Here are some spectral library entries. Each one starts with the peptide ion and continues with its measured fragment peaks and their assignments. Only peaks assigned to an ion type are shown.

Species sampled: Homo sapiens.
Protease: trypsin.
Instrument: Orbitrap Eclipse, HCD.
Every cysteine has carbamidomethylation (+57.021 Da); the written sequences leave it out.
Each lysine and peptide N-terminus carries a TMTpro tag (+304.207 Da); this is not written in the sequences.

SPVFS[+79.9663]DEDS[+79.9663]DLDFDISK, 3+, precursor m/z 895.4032
  120.080  18 (Imm-F)
  201.122  7 (internal IS)
  229.117  4 (internal DL)
  235.106  9 (internal DF-CO)
  263.101  6 (internal DF)
  305.213  13 (cleaved tag)
  364.250  7 (a1)
  378.128  6 (internal DFD)
  392.245  58 (b1)
  451.319  42 (y1)
  538.351  100 (y2)
  560.371  22 (a3)
  570.355  5 (b3-H2O)
  588.366  94 (b3)
  633.423  5 (y3-H2O)
  651.434  33 (y3)
  707.439  4 (a4)
  735.434  16 (b4)
  766.460  25 (y4)
  804.456  6 (b5-H3PO4)
  913.528  13 (y5)
  919.481  21 (b6-H3PO4)
  1028.555  11 (y6)
  1048.523  17 (b7-H3PO4)
  1163.550  5 (b8-H3PO4)
Match confidence: 0.99